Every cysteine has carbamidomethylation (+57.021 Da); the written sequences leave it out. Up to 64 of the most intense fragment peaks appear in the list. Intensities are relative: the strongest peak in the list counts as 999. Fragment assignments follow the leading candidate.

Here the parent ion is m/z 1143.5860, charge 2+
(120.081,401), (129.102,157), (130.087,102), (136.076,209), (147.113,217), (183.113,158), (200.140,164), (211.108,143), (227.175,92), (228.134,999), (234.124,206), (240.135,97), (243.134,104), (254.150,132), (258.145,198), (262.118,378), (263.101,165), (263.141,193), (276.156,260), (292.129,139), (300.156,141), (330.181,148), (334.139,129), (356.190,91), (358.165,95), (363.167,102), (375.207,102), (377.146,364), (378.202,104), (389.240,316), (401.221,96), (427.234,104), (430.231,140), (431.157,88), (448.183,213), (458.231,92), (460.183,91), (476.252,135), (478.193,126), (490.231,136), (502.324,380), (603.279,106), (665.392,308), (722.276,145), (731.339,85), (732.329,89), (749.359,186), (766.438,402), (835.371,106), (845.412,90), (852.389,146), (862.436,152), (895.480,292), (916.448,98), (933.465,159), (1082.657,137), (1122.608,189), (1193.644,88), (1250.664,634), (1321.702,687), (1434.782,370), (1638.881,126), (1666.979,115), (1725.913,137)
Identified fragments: 120.081: immonium F, 129.102: y1-H2O, 130.087: y1-NH3, 136.076: immonium Y, 147.113: y1, 200.140: a2, 211.108: b2-NH3, 227.175: internal LL, 228.134: b2, 234.124: internal NF-CO, 243.134: internal IE, 258.145: y2-H2O, 262.118: internal NF, 263.101: internal FD, 276.156: y2, 292.129: internal SGF, 334.139: internal FDA, 363.167: internal ASGF, 375.207: b3, 377.146: internal NFD, 378.202: internal TYL, 389.240: y3, 448.183: internal NFDA, 490.231: b4, 502.324: y4, 665.392: y5, 766.438: y6, 835.371: b8-NH3, 852.389: b8, 895.480: y7, 1122.608: y9, 1193.644: y10, 1250.664: y11, 1321.702: y12, 1434.782: y13, 1638.881: y15, 1725.913: y16
Likeliest peptide: INFDASGFIAGANIETYLLEK
Confidence: 99%
PTMs: none
Calculated mass: 2285.1580 Da
Precursor error: -0.2 ppm
Intensity explained: 74%
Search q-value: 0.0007
Observed mass: 2285.157 Da

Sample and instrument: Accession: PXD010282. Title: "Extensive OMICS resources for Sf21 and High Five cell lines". The study's record names Spodoptera frugiperda and Trichoplusia ni. Experimental condition: strain: Sf21; material: cells; extract: tryptic peptides, high pH reversed-phase prefractionated; method: MaxQuant Andromeda peak list, HCD FTMS. Enzymatic digestion was performed using trypsin. The peak lists were processed by MaxQuant, which moves fragments of known charge to their 1+ m/z.